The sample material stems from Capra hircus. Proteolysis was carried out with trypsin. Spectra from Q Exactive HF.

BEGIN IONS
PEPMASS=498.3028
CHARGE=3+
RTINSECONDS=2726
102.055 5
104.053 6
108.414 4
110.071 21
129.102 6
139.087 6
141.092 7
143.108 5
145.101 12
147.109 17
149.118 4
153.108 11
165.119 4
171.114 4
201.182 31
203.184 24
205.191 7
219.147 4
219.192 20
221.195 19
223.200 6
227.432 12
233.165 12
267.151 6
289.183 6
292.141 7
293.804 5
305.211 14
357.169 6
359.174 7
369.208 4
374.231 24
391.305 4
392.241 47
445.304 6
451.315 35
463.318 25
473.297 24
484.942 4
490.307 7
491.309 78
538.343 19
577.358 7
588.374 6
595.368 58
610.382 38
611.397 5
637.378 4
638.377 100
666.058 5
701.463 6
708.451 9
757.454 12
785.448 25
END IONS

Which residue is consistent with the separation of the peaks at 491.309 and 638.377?
The step is 147.068; phenylalanine (F) has residue mass 147.068 and matches it.

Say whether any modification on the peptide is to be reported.
Yes; an iTRAQ 8-plex tag on the N-terminus and an iTRAQ 8-plex tag on K8.

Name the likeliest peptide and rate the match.
[iTRAQ8plex]-SVFFIGSK[iTRAQ8plex]
Certainty: secure, 99%

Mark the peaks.
451.315 (y1); 538.343 (y2); 595.368 (y3); 708.451 (y4); 392.241 (b1); 491.309 (b2); 638.377 (b3); 785.448 (b4); 577.358 (y3-H2O); 289.183 (y3-H2O(2+)); 473.297 (b2-H2O); 463.318 (a2); 610.382 (a3); 757.454 (a4); 305.211 (cleaved tag)

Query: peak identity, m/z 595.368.
At m/z 595.368: y3, corresponding to the last 3 residues (GSK), charge 1+.

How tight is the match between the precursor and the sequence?
The theoretical m/z is 498.3043, which gives an error of -3.0 ppm.

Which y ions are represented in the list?
y1, y2, y3 and y4.